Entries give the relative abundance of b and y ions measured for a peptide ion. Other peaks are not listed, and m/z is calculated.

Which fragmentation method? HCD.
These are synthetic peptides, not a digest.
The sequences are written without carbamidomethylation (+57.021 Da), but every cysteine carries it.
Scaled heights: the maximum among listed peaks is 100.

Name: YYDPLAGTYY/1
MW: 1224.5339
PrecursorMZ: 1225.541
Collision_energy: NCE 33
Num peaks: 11
327.134 22 b2
345.145 41 y2
442.161 100 b3
539.214 34 b4
574.251 11 y5
652.298 31 b5
723.335 69 b6
780.356 50 b7
784.388 72 y7
881.404 44 b8
899.415 17 y8

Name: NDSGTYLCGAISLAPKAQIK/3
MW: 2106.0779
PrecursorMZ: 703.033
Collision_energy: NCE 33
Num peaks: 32
147.113 15 y1
230.077 90 b2
260.197 10 y2
317.109 16 b3
342.724 9 y6++
374.131 3 b4
378.242 8 y7++
388.255 6 y3
434.784 3 y8++
459.293 16 y4
475.178 6 b5
478.300 8 y9++
534.842 6 y10++
570.361 3 y11++
587.388 3 y5
598.872 18 y12++
678.887 41 y13++
684.440 100 y6
735.429 31 y14++
755.477 51 y7
816.961 15 y15++
867.485 5 y16++
868.561 20 y8
895.995 8 y17++
939.511 6 y18++
955.594 68 y9
1039.415 2 b10
1068.678 27 y10
1139.715 7 y11
1196.736 27 y12
1356.767 20 y13
1469.851 3 y14

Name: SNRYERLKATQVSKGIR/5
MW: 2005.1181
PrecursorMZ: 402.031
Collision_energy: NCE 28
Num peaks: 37
144.605 2 y2++
173.116 7 y3++
175.119 27 y1
179.595 1 b3++
202.082 2 b2
237.163 4 y4++
263.164 4 y7+++
280.679 11 y5++
288.203 14 y2
296.847 1 y8+++
320.526 2 y9+++
330.214 16 y6++
345.224 100 y3
349.861 2 b8+++
358.183 3 b3
373.540 12 b9+++
394.243 10 y7++
403.699 11 b6++
407.223 8 b10+++
444.767 15 y8++
449.909 3 b11+++
460.241 7 b7++
473.319 17 y4
480.285 8 y9++
482.932 6 b12+++
495.967 3 y13+++
511.943 10 b13+++
524.288 30 b8++
544.333 1 y10++
554.641 3 b14+++
559.807 8 b9++
560.352 24 y5
610.331 5 b10++
650.289 2 b5
674.360 15 b11++
723.894 5 b12++
767.410 3 b13++